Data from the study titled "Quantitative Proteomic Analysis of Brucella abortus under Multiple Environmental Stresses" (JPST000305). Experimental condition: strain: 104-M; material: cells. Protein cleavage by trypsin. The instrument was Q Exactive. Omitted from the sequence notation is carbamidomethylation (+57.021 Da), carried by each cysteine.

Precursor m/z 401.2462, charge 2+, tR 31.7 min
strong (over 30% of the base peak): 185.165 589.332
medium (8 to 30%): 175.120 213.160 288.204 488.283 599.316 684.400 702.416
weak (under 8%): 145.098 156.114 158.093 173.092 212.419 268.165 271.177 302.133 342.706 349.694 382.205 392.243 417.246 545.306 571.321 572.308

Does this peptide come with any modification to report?
None.

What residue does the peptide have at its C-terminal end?
Arginine, written R.

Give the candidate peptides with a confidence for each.
VLTAELR, 0.99

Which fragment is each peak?
145.098: internal-TA-CO
158.093: y1-NH3
173.092: internal-TA
175.120: y1
185.165: a2
213.160: b2
271.177: y2-NH3
288.204: y2
302.133: internal-TAE
342.706: y6-H2O²⁺
392.243: precursor-H2O²⁺
417.246: y3
488.283: y4
571.321: y5-H2O
572.308: y5-NH3
589.332: y5
684.400: y6-H2O
702.416: y6

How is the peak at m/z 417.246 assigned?
m/z 417.246 = y3; the last 3 residues (ELR), charge 1+.

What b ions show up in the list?
b2.

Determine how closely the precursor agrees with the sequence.
The calculated m/z is 401.2451, so the error is +2.8 ppm.